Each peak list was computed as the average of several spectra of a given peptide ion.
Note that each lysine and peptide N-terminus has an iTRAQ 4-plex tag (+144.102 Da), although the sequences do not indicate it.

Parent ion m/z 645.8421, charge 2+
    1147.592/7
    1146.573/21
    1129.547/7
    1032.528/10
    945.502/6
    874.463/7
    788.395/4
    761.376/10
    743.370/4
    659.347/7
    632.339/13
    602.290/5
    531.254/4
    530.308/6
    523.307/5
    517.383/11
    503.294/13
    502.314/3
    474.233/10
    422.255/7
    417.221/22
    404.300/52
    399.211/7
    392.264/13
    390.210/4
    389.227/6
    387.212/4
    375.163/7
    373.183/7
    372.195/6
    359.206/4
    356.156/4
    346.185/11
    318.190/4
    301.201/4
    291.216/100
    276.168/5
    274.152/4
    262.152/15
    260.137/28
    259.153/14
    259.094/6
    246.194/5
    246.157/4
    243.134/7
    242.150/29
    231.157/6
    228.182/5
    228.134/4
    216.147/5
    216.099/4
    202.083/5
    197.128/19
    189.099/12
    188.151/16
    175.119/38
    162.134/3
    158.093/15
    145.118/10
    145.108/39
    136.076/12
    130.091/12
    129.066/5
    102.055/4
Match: NSAIEELNTR (0.99)
Calculated mass: 1289.6697 Da; Explained intensity: 36%; From protein: MAR-binding filament-like protein 1 (MFP1, Q9LW85); Residues: 338-347; Species: Arabidopsis thaliana
Fragment assignments:
  145.108 intact tag
  175.119 y1
  417.221 b3
  158.093 y1-17
  259.153 b1
  503.294 y4
  632.339 y5
  346.185 b2
  1032.528 y9
  761.376 y6
  399.211 b3-18
  659.347 b5
  373.183 y3-17
  874.463 y7
  530.308 b4
  372.195 y3-18
  945.502 y8
  389.227 a3
  231.157 a1
  276.168 y2
  788.395 b6
  102.055 imm. E
  318.190 a2
  743.370 y6-18
  390.210 y3
  502.314 a4

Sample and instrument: Species sampled: Arabidopsis thaliana. Ions fragmented via HCD.